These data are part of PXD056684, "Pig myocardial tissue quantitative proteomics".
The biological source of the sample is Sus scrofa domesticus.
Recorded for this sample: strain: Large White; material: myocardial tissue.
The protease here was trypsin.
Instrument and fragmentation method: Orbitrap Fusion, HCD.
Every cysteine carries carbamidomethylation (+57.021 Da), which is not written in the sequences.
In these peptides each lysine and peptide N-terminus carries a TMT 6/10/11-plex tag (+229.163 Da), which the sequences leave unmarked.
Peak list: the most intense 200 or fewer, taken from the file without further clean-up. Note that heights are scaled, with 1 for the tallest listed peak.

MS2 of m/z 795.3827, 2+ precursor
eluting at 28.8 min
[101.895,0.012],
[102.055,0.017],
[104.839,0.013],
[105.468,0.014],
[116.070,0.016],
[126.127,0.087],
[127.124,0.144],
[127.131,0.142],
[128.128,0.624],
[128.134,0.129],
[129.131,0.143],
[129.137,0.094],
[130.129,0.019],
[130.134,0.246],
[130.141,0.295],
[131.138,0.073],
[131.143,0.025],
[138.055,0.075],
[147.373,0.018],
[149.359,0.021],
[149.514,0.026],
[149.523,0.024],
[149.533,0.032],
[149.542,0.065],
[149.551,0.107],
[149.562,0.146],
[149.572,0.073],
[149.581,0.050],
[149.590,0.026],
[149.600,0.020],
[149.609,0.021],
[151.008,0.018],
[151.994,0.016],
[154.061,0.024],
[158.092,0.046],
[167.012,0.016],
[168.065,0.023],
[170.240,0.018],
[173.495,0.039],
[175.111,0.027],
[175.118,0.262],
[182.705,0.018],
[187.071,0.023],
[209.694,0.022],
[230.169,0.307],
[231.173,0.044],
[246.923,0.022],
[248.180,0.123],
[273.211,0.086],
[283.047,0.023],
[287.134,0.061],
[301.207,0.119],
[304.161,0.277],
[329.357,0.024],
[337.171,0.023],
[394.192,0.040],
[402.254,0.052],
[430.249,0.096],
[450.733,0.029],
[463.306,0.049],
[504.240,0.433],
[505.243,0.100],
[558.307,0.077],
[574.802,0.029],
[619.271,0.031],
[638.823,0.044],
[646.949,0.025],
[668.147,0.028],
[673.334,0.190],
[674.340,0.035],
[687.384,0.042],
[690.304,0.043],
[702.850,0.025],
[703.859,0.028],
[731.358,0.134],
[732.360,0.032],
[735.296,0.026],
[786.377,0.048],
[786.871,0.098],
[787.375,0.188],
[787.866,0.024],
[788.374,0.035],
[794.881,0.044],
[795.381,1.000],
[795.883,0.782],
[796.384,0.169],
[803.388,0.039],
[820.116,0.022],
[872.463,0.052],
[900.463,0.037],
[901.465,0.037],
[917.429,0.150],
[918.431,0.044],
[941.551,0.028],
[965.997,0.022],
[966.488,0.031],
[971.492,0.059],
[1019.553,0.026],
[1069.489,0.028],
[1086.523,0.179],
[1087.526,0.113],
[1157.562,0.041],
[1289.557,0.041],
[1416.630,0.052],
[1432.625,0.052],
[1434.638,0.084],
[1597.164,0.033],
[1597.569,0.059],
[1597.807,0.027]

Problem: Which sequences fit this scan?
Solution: AEQDNLADAEER 99%

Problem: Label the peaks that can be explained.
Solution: immonium E at 102.055, reporter ion at 126.127, reporter ion at 127.124, reporter ion at 127.131, reporter ion at 128.128, reporter ion at 128.134, reporter ion at 129.131, reporter ion at 129.137, reporter ion at 130.129, reporter ion at 130.134, reporter ion at 130.141, reporter ion at 131.138, reporter ion at 131.143, y1-NH3 at 158.092, y1 at 175.118, internal AD at 187.071, cleaved tag at 230.169, cleaved tag isotope at 231.173, a1 at 273.211, y2-NH3 at 287.134, b1 at 301.207, y2 at 304.161, a2 at 402.254, b2 at 430.249, y4 at 504.240, y4 isotope at 505.243, b3 at 558.307, y5 at 619.271, b4 at 673.334, b4 isotope at 674.340, y6 at 690.304, p-H2O++ at 786.377, p-NH3++ at 786.871, b5 at 787.375, b5 isotope at 788.374, p++ at 795.381, p++ isotope at 795.883, p++ 2nd isotope at 796.384, y7 at 803.388, a6 at 872.463, b6 at 900.463, b6 isotope at 901.465, y8 at 917.429, y8 isotope at 918.431, b7 at 971.492, b8-NH3 at 1069.489, b8 at 1086.523, b8 isotope at 1087.526, b9 at 1157.562, y11 at 1289.557

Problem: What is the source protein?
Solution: Myosin-7 (MYH7, P79293), residues 893 to 904 (not unique: other genes encoding it, 18).